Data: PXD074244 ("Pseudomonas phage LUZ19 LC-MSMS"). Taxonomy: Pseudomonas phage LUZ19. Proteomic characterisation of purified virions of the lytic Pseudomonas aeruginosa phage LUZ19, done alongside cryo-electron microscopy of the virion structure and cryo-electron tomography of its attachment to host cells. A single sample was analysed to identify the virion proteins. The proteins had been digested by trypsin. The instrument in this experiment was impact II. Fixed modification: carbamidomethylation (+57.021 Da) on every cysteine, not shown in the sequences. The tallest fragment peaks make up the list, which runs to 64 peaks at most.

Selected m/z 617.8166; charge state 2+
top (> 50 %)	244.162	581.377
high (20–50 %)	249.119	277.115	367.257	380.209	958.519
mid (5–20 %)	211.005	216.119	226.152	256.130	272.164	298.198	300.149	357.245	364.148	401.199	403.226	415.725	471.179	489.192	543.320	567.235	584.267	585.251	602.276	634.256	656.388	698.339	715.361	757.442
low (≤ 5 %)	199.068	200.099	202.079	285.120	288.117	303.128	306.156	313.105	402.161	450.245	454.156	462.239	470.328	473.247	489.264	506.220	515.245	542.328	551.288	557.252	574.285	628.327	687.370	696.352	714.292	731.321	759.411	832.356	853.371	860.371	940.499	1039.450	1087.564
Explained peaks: 244.16: y2, 357.25: y3, 470.33: y4, 656.39: y6, 757.44: y7, 958.52: y9, 1087.56: y10, 277.12: b2, 364.15: b3, 226.15: y2-H2O, 940.50: y9-H2O, 860.37: b8-H2O, 249.12: a2, 202.08: internal-SN, 288.12: internal-TGE, 303.13: internal-SNT, 401.20: internal-TGEL, 402.16: internal-NTGE
Proposed peptide: FESNTGELIPK
ID confidence: 99%
PTMs: none; Molecular formula: C55H87N13O19; Calculated mass: 1233.6241 Da; Cleavages seen: 8 of 10; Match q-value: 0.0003; Species: Pseudomonas phage; Neutral mass: 1233.619 Da; Residues whose order the peaks leave open: G6-E7, P10-K11